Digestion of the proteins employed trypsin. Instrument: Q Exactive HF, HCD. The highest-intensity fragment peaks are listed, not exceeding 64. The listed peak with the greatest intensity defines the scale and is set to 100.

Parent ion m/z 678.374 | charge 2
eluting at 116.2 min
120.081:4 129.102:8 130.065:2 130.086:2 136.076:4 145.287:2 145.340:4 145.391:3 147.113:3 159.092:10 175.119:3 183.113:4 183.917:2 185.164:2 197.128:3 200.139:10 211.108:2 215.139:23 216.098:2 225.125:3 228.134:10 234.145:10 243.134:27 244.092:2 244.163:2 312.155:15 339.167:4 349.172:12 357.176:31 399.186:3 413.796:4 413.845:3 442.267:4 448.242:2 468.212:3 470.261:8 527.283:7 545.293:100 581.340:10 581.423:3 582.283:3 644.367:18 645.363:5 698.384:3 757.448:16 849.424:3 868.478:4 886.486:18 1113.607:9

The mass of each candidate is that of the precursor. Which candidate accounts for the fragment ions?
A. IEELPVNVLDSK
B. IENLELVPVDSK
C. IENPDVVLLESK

B (IENLELVPVDSK). Matched b and y ions per candidate: 5 for A, 12 for B and 5 for C.

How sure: 99%
Peak assignments: 129.102 y1-H2O+, 130.086 y1-NH3+, 147.113 y1+, 197.128 int. VP, 200.139 int. NL-CO, 215.139 a2+, 216.098 int. EN-CO, 225.125 b2-H2O+, 228.134 int. NL, 234.145 y2+, 243.134 b2+, 244.092 int. EN, 312.155 int. PVD, 339.167 b3-H2O+, 349.172 y3+, 357.176 b3+, 399.186 int. PVDS, 442.267 a4+, 448.242 y4+, 470.261 b4+, 527.283 y5-H2O+, 545.293 y5+, 582.283 b5-NH3+, 644.367 y6+, 757.448 y7+, 868.478 y8-H2O+, 886.486 y8+, 1113.607 y10+